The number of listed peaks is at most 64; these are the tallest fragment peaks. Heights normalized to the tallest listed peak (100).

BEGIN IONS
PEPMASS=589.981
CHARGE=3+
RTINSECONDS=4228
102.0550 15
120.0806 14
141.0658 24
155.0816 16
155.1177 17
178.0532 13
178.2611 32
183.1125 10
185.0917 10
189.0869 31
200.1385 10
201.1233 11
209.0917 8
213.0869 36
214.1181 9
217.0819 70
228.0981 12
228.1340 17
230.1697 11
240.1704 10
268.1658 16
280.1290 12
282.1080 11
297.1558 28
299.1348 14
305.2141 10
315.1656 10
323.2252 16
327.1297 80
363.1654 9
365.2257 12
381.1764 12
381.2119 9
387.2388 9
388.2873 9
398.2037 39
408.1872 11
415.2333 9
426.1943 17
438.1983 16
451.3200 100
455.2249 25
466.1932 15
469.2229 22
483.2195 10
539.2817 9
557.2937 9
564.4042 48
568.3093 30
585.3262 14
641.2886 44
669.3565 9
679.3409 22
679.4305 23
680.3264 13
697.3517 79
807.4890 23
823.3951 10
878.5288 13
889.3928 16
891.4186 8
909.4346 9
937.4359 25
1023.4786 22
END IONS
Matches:
  SEVPGIFC[Carbamidomethyl]AGADLK[TMTpro] (confidence 90%)
Mods: carbamidomethylation on C8 and a TMTpro tag on K14; Chemical formula: C72[13C]7H127N17[15N]2O24S; Calculated mass: 1766.9198 Da; Protein: Methylglutaconyl-CoA hydratase, mitochondrial (Auh, Q9JLZ3); Measured neutral mass: 1766.921 Da; Order not fixed by the main ion series: S1-E2, V3-C8, G10-A11
Peak annotations:
mz,ion
451.3200,y1
217.0819,b2
564.4042,y2
189.0869,a2
679.4305,y3
807.4890,y5
268.1658,int(PGI)
102.0550,imm. E
120.0806,imm. F
878.5288,y6
305.2141,intact tag
415.2333,int(PGIF)

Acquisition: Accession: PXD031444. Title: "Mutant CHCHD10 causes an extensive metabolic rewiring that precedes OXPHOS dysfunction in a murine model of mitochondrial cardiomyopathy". The sample was obtained from Mus musculus. Conditions of this sample: material: heart. The sample was digested using trypsin. Fragment spectra were generated by HCD and measured on Orbitrap Fusion Lumos.